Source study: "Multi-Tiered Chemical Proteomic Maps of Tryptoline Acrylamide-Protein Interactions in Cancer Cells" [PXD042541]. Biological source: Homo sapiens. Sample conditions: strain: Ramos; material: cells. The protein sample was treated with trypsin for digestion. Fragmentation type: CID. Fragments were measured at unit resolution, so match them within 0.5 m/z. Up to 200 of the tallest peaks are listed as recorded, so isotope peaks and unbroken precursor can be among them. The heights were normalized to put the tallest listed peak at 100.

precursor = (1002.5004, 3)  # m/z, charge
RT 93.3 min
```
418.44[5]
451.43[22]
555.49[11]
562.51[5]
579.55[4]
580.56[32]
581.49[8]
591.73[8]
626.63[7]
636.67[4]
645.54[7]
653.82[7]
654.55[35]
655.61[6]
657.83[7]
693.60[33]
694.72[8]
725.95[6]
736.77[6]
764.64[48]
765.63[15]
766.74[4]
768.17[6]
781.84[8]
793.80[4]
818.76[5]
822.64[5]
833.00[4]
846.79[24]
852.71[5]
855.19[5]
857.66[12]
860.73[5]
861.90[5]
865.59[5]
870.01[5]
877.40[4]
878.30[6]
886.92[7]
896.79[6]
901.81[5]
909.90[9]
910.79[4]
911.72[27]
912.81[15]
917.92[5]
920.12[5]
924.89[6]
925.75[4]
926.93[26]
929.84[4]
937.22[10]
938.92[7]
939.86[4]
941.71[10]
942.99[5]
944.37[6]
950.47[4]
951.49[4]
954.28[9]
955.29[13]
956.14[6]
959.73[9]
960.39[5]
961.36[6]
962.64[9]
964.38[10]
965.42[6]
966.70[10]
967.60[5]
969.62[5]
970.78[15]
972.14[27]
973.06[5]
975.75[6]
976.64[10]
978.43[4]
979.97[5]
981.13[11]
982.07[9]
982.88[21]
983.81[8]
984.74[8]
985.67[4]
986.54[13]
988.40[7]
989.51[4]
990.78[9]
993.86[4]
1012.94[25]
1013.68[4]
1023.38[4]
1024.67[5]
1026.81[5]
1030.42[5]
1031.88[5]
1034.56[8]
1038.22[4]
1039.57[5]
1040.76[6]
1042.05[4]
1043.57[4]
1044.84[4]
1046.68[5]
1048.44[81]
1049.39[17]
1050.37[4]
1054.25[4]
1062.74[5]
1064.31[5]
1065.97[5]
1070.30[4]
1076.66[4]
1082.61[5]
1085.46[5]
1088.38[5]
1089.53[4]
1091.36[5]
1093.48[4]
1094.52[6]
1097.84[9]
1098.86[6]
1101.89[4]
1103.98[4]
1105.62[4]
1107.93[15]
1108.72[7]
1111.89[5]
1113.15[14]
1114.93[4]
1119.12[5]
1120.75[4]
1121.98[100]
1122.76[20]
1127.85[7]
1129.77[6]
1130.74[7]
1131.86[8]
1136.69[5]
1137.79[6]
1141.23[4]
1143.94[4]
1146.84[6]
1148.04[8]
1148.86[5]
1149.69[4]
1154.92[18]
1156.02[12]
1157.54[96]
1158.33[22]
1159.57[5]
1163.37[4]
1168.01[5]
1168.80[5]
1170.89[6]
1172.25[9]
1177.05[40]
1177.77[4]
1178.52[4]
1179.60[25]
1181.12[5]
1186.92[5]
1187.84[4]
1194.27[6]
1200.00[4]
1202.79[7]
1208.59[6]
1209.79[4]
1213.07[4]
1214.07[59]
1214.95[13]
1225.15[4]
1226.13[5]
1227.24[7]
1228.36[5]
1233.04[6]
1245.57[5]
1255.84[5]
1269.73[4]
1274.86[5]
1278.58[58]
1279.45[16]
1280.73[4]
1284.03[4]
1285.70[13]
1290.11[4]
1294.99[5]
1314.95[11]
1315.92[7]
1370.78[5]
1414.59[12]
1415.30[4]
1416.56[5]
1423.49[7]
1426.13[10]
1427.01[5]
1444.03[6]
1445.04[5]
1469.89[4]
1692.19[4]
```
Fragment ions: [(451.43, "y1 +K(tmtpro)"), (580.56, "y2 +E"), (693.60, "y3 +L"), (764.64, "y4 +A"), (911.72, "y5 +F"), (1097.84, "y7 +DA"), (1154.92, "y8 +G"), (1314.95, "y9 +C(cam)"), (418.44, "b1 +(tmtpro)-I"), (555.49, "b2 +H"), (654.55, "b3 +V"), (822.64, "b5 +PA"), (966.70, "b7 +SG"), (1129.77, "b8 +Y"), (846.79, "b12 2+"), (926.93, "b13 2+ +C(cam)"), (955.29, "b14 2+ +G"), (1012.94, "b15 2+ +D"), (1048.44, "b16 2+ +A"), (1121.98, "b17 2+ +F"), (1278.58, "b20 2+ +ALE"), (1285.70, "y20-H2O 2+"), (581.49, "y2 iso1"), (655.61, "b3 iso1"), (694.72, "y3 iso1"), (765.63, "y4 iso1"), (912.81, "y5 iso1"), (967.60, "b7 iso1"), (1098.86, "y7 iso1"), (1156.02, "y8 iso1"), (1315.92, "y9 iso1")]
Possible sequences:
* (tmtpro)-IHVPASGYC(cam)C(cam)LEC(cam)GDAFALEK(tmtpro) - 99%
Formula: C119[13C]14H207N29[15N]4O39S3
Precursor error: +1.7 ppm
Matched intensity: 35%
Bond coverage: 15 of 20
Protein: Zinc finger protein 592 (ZNF592, Q92610)
Organism: Homo sapiens
Measured neutral mass: 3004.479 Da
Order taken from the database: P4-A5, S6-G7, C9-E12